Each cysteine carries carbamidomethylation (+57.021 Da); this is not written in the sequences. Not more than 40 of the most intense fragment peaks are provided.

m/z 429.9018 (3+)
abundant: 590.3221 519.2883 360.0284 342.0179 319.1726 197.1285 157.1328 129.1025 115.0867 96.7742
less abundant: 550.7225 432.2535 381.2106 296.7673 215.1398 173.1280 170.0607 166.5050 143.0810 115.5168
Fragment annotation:
m/z 319.1726: y3 +SGR
m/z 432.2535: y4 +I
m/z 519.2883: y5 +S
m/z 590.3221: y6 +A
m/z 381.2106: b4-H2O
m/z 215.1398: a2
Best hit: EIGVGEIASISGR
Reliability: fairly confident
Mods: none | Formula: C54H94N16O20 | Calculated mass: 1286.6830 Da | Error: +0.4 ppm | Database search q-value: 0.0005 | Source protein: 2,3-bisphosphoglycerate-independent phosphoglycerate mutase (gpmI, P39773) | Neutral mass: 1286.684 Da | Residues whose order the peaks leave open: E1-I7, S11-R13

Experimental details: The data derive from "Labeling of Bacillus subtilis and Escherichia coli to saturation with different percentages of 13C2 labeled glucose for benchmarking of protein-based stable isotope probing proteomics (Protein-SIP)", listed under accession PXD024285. Species in the dataset: Escherichia coli and Bacillus subtilis subsp. subtilis 6051-HGW. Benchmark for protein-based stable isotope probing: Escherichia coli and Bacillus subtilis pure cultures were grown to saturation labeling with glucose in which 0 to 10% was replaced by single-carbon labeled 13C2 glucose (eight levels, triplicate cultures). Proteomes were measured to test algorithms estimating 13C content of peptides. The sample: strain: ATCC 6051; material: cells; medium: Bacillus minimal medium with glucose; treatment: glucose-2-13C labeling; dose: 0% 13C2 glucose (natural abundance). The protease used was trypsin. Precursors were fragmented using HCD; instrument: Q Exactive Plus.